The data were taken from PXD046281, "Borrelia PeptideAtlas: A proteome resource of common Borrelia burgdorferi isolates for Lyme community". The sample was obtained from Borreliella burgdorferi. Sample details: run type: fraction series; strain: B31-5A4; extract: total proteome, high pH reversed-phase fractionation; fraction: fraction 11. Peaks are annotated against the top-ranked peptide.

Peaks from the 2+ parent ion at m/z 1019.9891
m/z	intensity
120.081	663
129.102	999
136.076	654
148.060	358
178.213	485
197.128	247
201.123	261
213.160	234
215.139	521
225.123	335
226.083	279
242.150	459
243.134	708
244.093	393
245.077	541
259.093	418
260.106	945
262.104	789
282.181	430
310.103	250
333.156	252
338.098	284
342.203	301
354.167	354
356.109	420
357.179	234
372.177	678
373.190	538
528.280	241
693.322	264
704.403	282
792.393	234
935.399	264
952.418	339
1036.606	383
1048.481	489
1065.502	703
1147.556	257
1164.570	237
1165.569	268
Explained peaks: -
First choice: not identified